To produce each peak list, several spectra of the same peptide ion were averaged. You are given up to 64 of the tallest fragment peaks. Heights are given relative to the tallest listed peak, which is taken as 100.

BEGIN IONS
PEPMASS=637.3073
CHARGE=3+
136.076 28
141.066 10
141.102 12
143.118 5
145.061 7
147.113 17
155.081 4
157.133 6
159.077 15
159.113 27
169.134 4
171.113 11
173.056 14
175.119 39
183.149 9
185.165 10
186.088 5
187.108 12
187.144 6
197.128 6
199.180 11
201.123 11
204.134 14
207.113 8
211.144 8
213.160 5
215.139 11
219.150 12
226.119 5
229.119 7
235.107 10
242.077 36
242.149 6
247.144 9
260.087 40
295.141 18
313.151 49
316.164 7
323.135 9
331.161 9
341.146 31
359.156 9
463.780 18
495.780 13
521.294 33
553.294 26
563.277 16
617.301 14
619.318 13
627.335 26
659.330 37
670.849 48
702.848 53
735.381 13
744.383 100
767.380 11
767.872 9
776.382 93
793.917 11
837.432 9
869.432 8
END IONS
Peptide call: GDSVFSPDDRIGQLTM(ox)R, confident
Formula: C79H128N24O29S
Calculated monoisotopic mass: 1908.9000 Da
Backbone bonds with an ion: 8 of 16
Peak assignments: [(744.383, "y13-CH4SO 2+"), (776.382, "y13 2+"), (702.848, "y12 2+"), (670.849, "y12-CH4SO 2+"), (260.087, "b3"), (175.119, "y1"), (659.330, "y11 2+"), (242.077, "b3-H2O"), (521.294, "y9-CH4SO 2+"), (341.146, "b4-H2O"), (159.113, "internal SV-CO"), (553.294, "y9 2+"), (627.335, "y11-CH4SO 2+"), (463.780, "y8-CH4SO 2+"), (173.056, "b2"), (495.780, "y8 2+"), (187.108, "internal SV"), (219.150, "internal VF-CO"), (767.380, "y13-H2O 2+"), (171.113, "internal IG"), (215.139, "internal LT"), (235.107, "internal FS"), (359.156, "b4"), (767.872, "y13-NH3 2+"), (837.432, "y15-CH4SO 2+"), (247.144, "internal VF"), (331.161, "a4"), (869.432, "y15 2+"), (207.113, "internal FS-CO"), (145.061, "a2"), (242.149, "internal QL"), (187.144, "internal LT-CO"), (197.128, "internal LT-H2O"), (186.088, "internal GQ"), (143.118, "internal IG-CO")]

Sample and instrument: Material from Escherichia coli was analysed. Frag. method: HCD.